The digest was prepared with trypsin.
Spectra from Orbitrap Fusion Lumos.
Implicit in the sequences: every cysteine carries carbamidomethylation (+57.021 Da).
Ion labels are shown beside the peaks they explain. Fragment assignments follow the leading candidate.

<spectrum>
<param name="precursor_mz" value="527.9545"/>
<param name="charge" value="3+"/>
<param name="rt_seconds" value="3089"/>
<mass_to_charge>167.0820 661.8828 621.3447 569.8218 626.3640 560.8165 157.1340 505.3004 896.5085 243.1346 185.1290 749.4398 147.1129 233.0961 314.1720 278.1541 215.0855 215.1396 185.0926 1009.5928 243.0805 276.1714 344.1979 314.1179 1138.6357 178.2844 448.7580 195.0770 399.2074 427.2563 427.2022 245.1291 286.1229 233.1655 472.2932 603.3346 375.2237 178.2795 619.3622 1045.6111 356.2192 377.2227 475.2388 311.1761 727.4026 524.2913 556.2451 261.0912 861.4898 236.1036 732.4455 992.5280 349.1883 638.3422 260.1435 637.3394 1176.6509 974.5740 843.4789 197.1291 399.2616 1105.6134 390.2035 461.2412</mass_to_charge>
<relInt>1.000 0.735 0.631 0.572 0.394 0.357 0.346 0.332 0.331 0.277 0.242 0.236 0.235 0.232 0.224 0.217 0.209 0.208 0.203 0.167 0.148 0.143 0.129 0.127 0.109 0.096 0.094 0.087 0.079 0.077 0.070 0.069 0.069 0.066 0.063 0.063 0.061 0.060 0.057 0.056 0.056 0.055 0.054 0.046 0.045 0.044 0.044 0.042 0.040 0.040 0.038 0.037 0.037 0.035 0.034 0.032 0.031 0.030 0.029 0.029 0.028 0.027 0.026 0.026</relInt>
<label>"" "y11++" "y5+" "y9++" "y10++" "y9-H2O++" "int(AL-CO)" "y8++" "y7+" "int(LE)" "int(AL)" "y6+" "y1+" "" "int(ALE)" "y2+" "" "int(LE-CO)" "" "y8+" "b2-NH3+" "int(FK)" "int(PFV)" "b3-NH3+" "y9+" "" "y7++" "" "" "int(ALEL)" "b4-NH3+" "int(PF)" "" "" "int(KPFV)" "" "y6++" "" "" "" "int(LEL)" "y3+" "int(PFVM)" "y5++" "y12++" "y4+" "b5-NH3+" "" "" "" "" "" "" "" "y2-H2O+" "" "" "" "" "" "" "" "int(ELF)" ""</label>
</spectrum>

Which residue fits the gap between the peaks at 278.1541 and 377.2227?
The spacing comes out at 99.0686. That corresponds to valine (V), residue mass 99.0684.

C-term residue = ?
K (lysine).

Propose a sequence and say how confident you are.
QMALELFKPFVMK
P(correct): 0.99

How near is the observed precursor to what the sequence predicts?
Referenced to the computed m/z of 527.9559, the error is -2.7 ppm.

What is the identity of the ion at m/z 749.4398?
m/z 749.4398 is labelled y6+, which refers to the last 6 residues (KPFVMK), charge 1+.